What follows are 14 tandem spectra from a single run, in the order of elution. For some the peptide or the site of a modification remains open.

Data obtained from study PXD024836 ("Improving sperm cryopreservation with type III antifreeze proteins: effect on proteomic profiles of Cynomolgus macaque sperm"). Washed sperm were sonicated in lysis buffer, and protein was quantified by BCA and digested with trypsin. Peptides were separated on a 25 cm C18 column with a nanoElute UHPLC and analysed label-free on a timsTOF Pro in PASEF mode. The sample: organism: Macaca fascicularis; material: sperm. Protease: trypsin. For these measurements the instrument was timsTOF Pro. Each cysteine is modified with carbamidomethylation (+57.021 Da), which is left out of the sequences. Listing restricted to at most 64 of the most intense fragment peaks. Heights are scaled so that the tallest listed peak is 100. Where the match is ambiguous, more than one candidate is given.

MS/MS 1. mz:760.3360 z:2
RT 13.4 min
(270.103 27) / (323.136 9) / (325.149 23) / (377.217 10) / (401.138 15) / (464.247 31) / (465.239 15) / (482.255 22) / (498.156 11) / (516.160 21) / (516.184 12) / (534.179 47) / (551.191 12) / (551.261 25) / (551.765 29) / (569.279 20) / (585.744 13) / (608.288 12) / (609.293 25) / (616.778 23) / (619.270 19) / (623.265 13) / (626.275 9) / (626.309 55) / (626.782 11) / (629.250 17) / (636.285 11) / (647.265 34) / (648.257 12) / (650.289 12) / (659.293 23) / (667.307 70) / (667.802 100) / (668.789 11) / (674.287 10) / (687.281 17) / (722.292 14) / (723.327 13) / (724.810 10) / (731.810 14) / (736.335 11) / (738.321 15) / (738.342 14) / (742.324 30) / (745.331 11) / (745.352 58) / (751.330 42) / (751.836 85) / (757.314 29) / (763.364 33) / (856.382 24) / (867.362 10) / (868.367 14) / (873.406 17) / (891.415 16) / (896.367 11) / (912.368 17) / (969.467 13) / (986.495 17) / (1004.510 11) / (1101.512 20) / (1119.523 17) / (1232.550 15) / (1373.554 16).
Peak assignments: none
Call: no reliable match
Observed mass: 1518.657 Da

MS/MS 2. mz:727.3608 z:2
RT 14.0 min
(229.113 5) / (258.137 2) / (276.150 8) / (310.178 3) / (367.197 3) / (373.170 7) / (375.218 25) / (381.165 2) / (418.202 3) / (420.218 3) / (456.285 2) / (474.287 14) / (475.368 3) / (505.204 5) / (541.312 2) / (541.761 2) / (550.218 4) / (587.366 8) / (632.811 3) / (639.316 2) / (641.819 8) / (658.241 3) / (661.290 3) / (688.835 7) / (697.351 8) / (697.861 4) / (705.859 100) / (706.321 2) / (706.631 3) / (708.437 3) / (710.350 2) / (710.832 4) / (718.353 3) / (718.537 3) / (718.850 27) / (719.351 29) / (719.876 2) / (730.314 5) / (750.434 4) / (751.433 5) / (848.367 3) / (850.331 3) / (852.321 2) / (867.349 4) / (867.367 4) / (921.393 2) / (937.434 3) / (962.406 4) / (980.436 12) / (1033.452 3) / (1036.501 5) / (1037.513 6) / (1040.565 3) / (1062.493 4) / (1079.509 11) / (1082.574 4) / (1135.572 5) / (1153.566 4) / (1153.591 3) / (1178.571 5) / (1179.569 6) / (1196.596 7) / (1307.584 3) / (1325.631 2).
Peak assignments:
y2+ +EK: 276.15
y3+ +V: 375.22
y4+ +V: 474.29
y5+ +I: 587.37
y6+ +Y: 750.43
y9+ +DCK(carb): 1196.60
y10+ +E: 1325.63
b2+ +KE: 258.14
b3+ +D: 373.17
b6+ +CK(carb)Y: 867.37
b7+ +I: 980.44
b8+ +V: 1079.51
b9+ +V: 1178.57
y4-H2O+: 456.29
y9-NH3+: 1179.57
b6-NH3+: 850.33
b8-NH3+: 1062.49
p-H2O++: 718.35
p-NH3++: 718.85
p-NH3++ isotope: 719.35
Call: KEDCK(carb)YIVVEK (90%)
Mass error: -14.6 ppm
Observed mass: 1452.707 Da

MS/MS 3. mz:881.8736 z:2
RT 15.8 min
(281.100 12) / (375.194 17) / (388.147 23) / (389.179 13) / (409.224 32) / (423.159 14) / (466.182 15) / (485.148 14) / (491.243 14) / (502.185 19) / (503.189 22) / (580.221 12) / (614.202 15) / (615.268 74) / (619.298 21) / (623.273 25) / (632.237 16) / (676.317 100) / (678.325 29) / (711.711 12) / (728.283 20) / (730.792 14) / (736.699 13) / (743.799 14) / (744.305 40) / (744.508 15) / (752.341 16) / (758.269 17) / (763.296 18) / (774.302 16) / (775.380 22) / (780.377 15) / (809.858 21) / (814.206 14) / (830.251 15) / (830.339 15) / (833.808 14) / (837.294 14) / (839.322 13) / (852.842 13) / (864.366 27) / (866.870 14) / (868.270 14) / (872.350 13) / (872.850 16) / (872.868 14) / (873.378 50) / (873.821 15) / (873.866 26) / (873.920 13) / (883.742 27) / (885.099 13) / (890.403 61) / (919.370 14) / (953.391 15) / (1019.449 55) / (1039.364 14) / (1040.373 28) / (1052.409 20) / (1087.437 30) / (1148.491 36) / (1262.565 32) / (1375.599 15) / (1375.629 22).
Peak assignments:
y4+: 491.24
y5+ +Q: 619.30
y6+ +G: 676.32
y7+ +V: 775.38
y8+ +D: 890.40
y9+ +E: 1019.45
y10+ +E: 1148.49
y12+ +NL: 1375.63
y13++ +Q: 752.34
b4+: 388.15
b5+ +N: 502.19
b6+ +L: 615.27
b7+ +E: 744.31
b10+ +EDV: 1087.44
b5-NH3+: 485.15
p-H2O++: 872.87
p-NH3++: 873.38
Call: N(deam)SGQNLEEDVGQSEQK (85%)
Mass error: -18.5 ppm
Observed mass: 1761.733 Da

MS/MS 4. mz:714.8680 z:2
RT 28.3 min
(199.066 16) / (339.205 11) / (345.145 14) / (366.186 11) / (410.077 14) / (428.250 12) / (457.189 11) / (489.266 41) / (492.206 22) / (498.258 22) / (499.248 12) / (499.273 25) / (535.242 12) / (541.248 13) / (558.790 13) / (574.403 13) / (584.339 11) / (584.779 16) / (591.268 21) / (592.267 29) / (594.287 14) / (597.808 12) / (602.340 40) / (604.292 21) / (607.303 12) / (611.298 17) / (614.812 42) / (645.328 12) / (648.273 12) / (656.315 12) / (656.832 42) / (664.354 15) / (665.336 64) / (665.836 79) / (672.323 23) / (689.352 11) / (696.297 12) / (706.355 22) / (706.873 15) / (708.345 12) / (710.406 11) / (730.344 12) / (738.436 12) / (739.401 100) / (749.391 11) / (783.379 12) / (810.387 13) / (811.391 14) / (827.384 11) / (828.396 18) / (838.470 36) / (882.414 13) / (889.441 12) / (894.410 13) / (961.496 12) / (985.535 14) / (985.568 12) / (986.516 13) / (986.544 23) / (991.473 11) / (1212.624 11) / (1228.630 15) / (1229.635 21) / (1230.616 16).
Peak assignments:
y4+: 489.27
y5+ +I: 602.34
y6+ +H: 739.40
y7+ +V: 838.47
y8+ +F: 985.54
y10+ +NE: 1228.63
y10++: 614.81
y11++ +T: 665.34
b5+: 591.27
b7+ +VH: 827.38
b6-H2O+: 672.32
p-NH3++: 706.36
internal TNEF: 492.21
y11++ isotope: 665.84
y10+ isotope: 1229.64
Call: VTNEFVHIN(deam)NLK (60%) / VTNEFVHINN(deam)LK (25%)
These differ only in where the modification sits.
Observed mass: 1427.721 Da

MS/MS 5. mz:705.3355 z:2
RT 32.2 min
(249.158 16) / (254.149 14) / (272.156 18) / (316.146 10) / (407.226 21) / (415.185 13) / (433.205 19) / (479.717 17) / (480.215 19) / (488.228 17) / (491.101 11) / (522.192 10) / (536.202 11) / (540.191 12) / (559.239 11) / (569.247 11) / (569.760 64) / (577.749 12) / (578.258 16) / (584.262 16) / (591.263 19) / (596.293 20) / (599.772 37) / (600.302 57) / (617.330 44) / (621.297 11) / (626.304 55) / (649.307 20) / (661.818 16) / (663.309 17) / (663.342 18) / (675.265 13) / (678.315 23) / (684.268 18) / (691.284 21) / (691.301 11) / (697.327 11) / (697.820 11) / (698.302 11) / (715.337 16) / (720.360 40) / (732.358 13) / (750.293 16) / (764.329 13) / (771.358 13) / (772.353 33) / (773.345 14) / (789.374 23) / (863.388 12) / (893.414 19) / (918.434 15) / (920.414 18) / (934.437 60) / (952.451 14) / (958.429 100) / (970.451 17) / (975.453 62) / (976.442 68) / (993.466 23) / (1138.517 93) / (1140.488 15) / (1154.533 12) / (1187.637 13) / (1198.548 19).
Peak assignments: none
Call: no reliable match
Observed mass: 1408.656 Da

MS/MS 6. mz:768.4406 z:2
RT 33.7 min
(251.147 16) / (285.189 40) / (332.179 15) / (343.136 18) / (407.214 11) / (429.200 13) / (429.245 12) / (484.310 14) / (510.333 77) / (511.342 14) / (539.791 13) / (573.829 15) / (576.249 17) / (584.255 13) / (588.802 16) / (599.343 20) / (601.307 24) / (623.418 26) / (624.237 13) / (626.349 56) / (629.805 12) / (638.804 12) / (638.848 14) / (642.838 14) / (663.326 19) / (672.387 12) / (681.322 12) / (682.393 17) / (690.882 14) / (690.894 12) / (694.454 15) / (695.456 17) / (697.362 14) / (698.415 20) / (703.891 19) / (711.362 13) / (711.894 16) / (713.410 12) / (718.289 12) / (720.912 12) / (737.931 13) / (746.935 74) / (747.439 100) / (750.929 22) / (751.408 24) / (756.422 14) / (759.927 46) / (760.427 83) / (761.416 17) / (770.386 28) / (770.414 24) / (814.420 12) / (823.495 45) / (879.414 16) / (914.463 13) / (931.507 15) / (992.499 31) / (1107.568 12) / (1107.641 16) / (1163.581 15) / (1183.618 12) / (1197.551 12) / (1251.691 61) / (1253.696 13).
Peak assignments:
y4+: 510.33
y5+ +I: 623.42
y6+ +A: 694.45
y7+ +E: 823.50
y10+ +GNL: 1107.64
y12+ +GS: 1251.69
y12++: 626.35
y13++ +K(carb): 711.89
b2+ +LK(carb): 285.19
b4+ +GS: 429.25
b12++: 638.85
p-NH3++: 759.93
p-NH3++ isotope: 760.43
Call: LK(carb)GSGNLEAIHIIK (90%)
Mass error: -10.7 ppm
Observed mass: 1534.867 Da

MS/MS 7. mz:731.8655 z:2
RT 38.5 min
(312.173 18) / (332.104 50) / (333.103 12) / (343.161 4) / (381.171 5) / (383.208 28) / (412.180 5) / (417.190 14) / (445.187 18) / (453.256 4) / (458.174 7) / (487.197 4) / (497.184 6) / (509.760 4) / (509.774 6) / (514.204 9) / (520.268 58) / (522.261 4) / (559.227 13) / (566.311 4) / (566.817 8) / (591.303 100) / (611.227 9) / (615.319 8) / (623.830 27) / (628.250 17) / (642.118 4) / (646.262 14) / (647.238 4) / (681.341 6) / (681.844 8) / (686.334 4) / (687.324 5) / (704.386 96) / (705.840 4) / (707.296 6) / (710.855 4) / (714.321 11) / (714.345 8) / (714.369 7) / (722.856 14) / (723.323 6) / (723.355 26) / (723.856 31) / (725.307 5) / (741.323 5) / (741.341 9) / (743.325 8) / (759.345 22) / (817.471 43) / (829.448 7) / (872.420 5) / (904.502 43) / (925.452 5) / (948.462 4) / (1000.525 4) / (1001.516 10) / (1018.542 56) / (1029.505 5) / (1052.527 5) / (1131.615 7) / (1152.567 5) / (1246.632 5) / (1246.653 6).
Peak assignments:
y2+ +HR: 312.17
y3+ +A: 383.21
y4+ +H: 520.27
y5+ +A: 591.30
y6+ +I: 704.39
y7+ +L: 817.47
y8+ +S: 904.50
y9+ +N: 1018.54
y9++: 509.77
y10+ +L: 1131.62
y10++: 566.31
y11+ +D: 1246.65
y11++: 623.83
y12++ +D: 681.34
b3+ +TDD: 332.10
b4+ +L: 445.19
b5+ +N: 559.23
b6+ +S: 646.26
b7+ +L: 759.35
b8+ +I: 872.42
y9-H2O+: 1000.53
y9-NH3+: 1001.52
y11-NH3++: 615.32
b6-H2O+: 628.25
b7-H2O+: 741.34
b9-H2O+: 925.45
a4+: 417.19
p-H2O++: 722.86
p-NH3++: 723.36
y12++ isotope: 681.84
p-NH3++ isotope: 723.86
Call: TDDLNSLIAHAHR (99%)
Mass error: -10.9 ppm
Observed mass: 1461.716 Da
Specificity: one end was not made by the enzyme

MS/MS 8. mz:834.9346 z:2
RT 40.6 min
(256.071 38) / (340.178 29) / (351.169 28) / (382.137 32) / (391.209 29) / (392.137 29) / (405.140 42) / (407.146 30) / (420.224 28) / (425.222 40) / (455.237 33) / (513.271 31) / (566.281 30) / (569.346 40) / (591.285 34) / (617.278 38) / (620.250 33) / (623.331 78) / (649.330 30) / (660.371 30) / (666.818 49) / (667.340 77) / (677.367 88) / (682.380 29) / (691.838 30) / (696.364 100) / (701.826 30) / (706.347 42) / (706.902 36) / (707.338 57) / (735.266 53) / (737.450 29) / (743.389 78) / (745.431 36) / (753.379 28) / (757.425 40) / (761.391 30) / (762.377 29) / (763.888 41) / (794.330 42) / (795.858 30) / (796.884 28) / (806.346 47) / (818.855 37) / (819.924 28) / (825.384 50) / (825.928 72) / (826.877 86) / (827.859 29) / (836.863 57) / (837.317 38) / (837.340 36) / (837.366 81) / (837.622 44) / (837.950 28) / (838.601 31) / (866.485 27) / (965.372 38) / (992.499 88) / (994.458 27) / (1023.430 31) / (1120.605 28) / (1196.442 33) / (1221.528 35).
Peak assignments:
y3+ +FMK: 425.22
y5+ +IE: 667.34
y8+ +PLD: 992.50
y9+ +K: 1120.61
b7+: 677.37
b13++: 696.36
y5-H2O+: 649.33
b14-NH3++: 753.38
p-H2O++: 825.93
Call: PSGHGLKPLDIEFMK (50%)
Observed mass: 1667.855 Da

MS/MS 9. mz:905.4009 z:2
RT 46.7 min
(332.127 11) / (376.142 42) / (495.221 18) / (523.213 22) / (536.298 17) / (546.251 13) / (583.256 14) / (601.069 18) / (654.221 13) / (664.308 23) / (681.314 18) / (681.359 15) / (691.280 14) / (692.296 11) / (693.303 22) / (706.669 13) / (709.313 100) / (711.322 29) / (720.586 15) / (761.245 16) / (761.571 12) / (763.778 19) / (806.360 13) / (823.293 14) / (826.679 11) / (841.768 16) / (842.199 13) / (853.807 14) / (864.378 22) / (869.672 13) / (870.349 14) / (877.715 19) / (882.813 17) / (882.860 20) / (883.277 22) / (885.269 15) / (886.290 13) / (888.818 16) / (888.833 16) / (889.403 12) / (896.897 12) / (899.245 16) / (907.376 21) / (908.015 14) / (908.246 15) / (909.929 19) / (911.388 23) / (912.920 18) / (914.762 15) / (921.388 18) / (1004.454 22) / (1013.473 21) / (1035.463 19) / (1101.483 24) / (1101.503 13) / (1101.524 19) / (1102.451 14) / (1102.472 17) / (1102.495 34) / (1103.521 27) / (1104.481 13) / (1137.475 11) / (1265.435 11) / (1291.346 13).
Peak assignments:
y8+: 889.40
y9+ +D: 1004.45
y10+ +P: 1101.50
b3+ +YPD: 376.14
b4+ +F: 523.21
b6+ +SV: 709.31
b7+ +P: 806.36
b8+ +D: 921.39
b10+ +ES: 1137.48
a4+: 495.22
a6+: 681.31
p-NH3++: 896.90
Call: YPDFSVPDESCPALGR (40%)
Observed mass: 1808.787 Da

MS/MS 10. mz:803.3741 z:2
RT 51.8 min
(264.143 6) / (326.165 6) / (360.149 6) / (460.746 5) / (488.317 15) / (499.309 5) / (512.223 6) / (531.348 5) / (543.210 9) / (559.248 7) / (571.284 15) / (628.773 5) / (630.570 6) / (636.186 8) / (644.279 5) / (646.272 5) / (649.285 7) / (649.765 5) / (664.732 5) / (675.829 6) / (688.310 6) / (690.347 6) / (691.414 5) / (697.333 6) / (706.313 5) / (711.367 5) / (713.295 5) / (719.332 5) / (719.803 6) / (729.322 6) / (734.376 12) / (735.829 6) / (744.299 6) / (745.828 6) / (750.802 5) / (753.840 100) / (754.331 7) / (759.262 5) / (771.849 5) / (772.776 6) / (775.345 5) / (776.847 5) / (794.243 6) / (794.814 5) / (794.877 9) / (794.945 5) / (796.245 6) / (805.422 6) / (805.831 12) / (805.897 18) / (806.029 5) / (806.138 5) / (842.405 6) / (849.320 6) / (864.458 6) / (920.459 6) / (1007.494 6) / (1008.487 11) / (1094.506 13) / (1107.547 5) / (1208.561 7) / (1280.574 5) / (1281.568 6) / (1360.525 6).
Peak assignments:
y4+: 488.32
y6+ +MD: 734.38
y7+ +W: 920.46
y8+ +S: 1007.49
y9+ +S: 1094.51
y11+ +AN(deam): 1280.57
y13++ +PE: 753.84
b3+ +VPE: 326.17
b5+ +AN(deam): 512.22
p-NH3++: 794.88
y11+ isotope: 1281.57
Call: VPEAN(deam)SSWMDTVIR (75%)
Observed mass: 1604.734 Da

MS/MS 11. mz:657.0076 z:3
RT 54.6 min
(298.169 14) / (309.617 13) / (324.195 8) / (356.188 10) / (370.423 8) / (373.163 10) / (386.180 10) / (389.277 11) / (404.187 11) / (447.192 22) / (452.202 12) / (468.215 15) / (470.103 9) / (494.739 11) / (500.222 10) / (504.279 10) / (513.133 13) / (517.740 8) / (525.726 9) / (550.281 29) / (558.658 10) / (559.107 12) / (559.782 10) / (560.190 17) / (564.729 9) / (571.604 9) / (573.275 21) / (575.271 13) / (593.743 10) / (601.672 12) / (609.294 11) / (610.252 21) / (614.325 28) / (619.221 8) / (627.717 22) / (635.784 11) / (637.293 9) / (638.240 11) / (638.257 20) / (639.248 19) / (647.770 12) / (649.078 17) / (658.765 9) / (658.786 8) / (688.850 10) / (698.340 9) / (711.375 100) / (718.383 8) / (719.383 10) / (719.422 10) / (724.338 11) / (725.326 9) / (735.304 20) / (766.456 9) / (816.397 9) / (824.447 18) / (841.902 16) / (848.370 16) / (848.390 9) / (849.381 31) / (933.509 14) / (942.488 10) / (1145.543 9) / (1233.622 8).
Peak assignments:
y3+ +CPK: 404.19
y5+ +PL: 614.33
y6+ +P: 711.38
y6++: 356.19
y7+ +L: 824.45
b5+: 638.26
b6+ +P: 735.30
b7+ +L: 848.39
b10+ +PTV: 1145.54
b10++: 573.28
y3-H2O+: 386.18
y9-NH3++: 504.28
a5+: 610.25
Call: (pyro)-EPEHYPLPTVLPPLCPK (30%)
Observed mass: 1968.001 Da

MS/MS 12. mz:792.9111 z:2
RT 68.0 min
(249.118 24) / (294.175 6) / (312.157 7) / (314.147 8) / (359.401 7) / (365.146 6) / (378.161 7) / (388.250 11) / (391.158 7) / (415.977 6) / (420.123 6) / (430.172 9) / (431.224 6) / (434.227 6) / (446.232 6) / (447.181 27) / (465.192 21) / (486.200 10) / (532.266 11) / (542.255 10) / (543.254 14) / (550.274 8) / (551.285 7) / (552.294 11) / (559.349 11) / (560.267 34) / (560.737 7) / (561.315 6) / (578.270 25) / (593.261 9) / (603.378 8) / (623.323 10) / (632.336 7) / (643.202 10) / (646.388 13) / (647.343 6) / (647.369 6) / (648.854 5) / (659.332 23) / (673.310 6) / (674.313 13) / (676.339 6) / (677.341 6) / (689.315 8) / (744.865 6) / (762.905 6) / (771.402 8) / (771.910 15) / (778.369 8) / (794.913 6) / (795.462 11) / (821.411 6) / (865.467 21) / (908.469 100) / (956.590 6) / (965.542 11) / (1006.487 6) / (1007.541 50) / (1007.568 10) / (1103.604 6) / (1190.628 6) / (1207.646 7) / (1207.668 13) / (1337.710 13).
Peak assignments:
y4+: 388.25
y5+ +K(carb): 559.35
y8+ +DFS: 908.47
y9+ +V: 1007.54
y11+ +SL: 1207.65
b2+ +TF: 249.12
b3+ +E: 378.16
b4+ +S: 465.19
b5+ +L: 578.27
b6+ +V: 677.34
y10-NH3+: 1103.60
y11-NH3+: 1190.63
b4-H2O+: 447.18
b5-H2O+: 560.27
b6-H2O+: 659.33
Call: TFESLVDFSK(carb)ALGK (90%)
Mass error: -7.5 ppm
Observed mass: 1583.808 Da

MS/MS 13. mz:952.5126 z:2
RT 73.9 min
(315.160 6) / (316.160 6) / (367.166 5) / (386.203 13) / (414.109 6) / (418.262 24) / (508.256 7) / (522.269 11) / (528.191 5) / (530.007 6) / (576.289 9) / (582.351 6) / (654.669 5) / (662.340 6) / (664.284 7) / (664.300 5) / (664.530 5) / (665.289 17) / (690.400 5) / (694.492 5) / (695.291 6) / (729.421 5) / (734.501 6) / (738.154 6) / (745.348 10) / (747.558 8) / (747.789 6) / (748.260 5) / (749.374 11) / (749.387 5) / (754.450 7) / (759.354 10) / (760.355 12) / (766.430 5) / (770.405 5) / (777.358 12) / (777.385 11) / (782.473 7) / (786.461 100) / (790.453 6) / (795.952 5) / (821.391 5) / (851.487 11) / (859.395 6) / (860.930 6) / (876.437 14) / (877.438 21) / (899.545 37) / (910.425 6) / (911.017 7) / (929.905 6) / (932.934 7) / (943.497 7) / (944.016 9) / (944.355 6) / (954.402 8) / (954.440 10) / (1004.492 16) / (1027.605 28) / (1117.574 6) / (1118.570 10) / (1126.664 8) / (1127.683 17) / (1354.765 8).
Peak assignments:
y4+: 418.26
y8+: 786.46
y9+ +L: 899.55
y10+ +Q: 1027.61
y11+ +V: 1126.66
y13+ +DI: 1354.77
y16++ +LAY: 851.49
b3+ +SNL: 315.16
b4+ +A: 386.20
b6+ +YD: 664.30
b7+ +I: 777.39
b8+ +V: 876.44
b9+ +Q: 1004.49
b10+ +L: 1117.57
b7-H2O+: 759.35
b7-NH3+: 760.36
b8-NH3+: 859.40
a7+: 749.37
p-NH3++: 943.50
b8+ isotope: 877.44
b10+ isotope: 1118.57
Call: SNLAYDIVQLPTGLTGIK as its M+1 isotope (85%)
Observed mass: 1903.011 Da (M+1 peak)

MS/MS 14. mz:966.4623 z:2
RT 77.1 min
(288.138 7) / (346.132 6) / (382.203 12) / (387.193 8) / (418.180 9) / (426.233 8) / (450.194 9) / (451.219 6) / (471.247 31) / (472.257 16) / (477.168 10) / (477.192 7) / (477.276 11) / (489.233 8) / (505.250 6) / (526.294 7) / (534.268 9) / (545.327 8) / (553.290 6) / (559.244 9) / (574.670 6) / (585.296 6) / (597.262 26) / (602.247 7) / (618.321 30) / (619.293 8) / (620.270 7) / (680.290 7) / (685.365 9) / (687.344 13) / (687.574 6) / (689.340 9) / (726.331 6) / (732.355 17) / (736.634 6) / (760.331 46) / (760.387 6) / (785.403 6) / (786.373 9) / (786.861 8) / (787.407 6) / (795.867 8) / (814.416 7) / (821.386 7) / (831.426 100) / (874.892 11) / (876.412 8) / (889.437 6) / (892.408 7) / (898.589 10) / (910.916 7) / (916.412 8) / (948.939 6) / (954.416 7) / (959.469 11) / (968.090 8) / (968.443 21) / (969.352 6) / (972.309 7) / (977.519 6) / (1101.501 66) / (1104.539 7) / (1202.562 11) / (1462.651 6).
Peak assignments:
y4+: 450.19
y5+ +F: 597.26
y6+ +Y: 760.33
y9+ +PML: 1101.50
b5+: 471.25
b6+ +F: 618.32
b7+ +N: 732.36
b8+ +V: 831.43
y13-H2O++: 786.37
y13-NH3++: 786.86
b8-NH3+: 814.42
Call: IAASQFNVPMLYFMGDK (90%)
Mass error: -11.4 ppm
Observed mass: 1930.910 Da
Specificity: one end was not made by the enzyme